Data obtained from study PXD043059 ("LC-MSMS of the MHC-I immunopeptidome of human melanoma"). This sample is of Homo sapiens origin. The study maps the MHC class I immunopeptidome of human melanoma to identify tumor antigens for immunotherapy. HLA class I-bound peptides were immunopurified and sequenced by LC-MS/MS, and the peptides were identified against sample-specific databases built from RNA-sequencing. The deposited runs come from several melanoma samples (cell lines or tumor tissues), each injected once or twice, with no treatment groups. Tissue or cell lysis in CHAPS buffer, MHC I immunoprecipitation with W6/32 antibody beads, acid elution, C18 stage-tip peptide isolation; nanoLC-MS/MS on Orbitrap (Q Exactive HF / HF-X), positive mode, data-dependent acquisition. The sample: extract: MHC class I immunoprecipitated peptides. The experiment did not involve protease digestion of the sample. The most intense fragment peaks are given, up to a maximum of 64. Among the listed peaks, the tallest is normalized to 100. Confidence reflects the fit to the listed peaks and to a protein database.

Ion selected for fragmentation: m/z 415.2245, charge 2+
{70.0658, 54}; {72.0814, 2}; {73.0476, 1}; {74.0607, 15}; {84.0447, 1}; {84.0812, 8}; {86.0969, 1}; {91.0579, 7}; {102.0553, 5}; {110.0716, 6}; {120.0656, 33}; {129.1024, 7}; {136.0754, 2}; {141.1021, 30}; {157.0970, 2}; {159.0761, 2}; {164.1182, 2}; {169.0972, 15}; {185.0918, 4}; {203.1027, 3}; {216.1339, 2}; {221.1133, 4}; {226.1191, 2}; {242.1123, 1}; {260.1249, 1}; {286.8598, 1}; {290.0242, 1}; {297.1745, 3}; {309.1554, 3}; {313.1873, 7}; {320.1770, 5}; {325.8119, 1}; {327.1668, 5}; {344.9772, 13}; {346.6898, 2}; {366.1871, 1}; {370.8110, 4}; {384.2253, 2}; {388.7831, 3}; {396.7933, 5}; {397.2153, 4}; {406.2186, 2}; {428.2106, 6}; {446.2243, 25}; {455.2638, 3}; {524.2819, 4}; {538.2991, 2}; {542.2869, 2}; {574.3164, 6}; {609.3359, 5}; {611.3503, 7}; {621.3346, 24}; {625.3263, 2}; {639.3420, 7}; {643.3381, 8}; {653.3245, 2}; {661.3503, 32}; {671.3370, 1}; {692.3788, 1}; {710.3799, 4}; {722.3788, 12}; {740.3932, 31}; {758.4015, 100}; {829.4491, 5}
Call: APSKPAGTT
Conf.: confident
Close rivals: none in contention
Chemical formula: C35H60N10O13; Monoisotopic mass: 828.4341 Da; Precursor mass error: +0.4 ppm; Share of listed intensity explained: 74%; Bonds covered: 6 of 8; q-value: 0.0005; From protein: Nucleolar and coiled-body phosphoprotein 1 (NOLC1, Q14978); Protein positions: 376-384; Protein's organism: Homo sapiens; Stretches of unproven order: P5-G7
Marked peaks: 120.07 = y1, 221.11 = y2, 446.22 = y5, 574.32 = y6, 661.35 = y7, 758.40 = y8, 169.10 = b2, 384.23 = b4, 609.34 = b7, 710.38 = b8, 102.06 = y1-H2O, 203.10 = y2-H2O, 260.12 = y3-H2O, 428.21 = y5-H2O, 643.34 = y7-H2O, 740.39 = y8-H2O, 692.38 = b8-H2O, 346.69 = b8-H2O^2+, 141.10 = a2, 406.22 = precursor-H2O^2+, 157.10 = internal-PS-CO, 159.08 = internal-GT, 185.09 = internal-PS, 216.13 = internal-SK, 226.12 = internal-PAG, 313.19 = internal-PSK, 327.17 = internal-PAGT, 538.30 = internal-PSKPAG, 70.07 = imm(P), 74.06 = imm(T), 84.08 = imm(K-NH3)